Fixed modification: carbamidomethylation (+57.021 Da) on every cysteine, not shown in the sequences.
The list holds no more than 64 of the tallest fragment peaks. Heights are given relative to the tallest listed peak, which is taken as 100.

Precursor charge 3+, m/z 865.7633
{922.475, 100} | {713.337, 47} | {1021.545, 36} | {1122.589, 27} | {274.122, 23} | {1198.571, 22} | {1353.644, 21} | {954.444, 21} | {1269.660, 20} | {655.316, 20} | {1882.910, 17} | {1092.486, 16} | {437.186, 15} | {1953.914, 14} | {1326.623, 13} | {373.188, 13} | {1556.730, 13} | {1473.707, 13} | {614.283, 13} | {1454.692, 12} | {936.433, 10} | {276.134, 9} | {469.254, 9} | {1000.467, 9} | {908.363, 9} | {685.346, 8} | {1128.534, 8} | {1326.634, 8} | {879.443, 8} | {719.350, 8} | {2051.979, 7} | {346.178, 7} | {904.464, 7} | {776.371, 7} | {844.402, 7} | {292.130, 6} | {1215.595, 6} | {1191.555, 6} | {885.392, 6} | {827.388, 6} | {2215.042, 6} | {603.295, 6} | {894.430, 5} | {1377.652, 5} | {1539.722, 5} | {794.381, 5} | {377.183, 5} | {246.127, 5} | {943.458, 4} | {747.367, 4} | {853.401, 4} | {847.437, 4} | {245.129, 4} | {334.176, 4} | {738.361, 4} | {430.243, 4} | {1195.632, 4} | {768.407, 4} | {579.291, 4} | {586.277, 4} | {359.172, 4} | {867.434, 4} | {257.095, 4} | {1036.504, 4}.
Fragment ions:
  469.254 y5
  655.316 y7 +GE
  768.407 y8 +L
  922.475 y10 +GP
  1021.545 y11 +V
  1122.589 y12 +T
  1269.660 y13 +F
  292.130 b2 +YQ
  713.337 b6
  954.444 b9 +PGS
  1198.571 b11 +PF
  1326.623 b12 +Q
  1473.707 b13 +F
  847.437 y9-H2O
  904.464 y10-H2O
  274.122 b2-H2O
  936.433 b9-H2O
  1556.730 b14-H2O
  685.346 a6
  245.129 int PF
  276.134 int FQ
  359.172 int QFT-H2O
  373.188 int PFQ
  377.183 int QFT
Leading candidate: YQGQHVPGSPFQFTVGPLGEGGAHK 90%
PTMs: none; Chemical formula: C118H171N33O34; Bonds covered: 11 of 24; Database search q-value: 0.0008; Organism: Danio rerio; Observed mass: 2594.268 Da

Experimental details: Organism(s): Danio rerio. The study asks how Notch signaling affects bone regeneration after mandibular injury in zebrafish, using pharmacological Notch inhibition and conditional transgenic Notch stimulation. Proteomics of the regenerating mandible tissue was used to examine how Notch shapes the metabolic landscape of the callus. Recorded for this sample: material: regenerating mandible tissue. Peptides were produced with trypsin as the protease. Run on Q Exactive HF. The software merged each recognised isotope cluster into one peak at charge 1.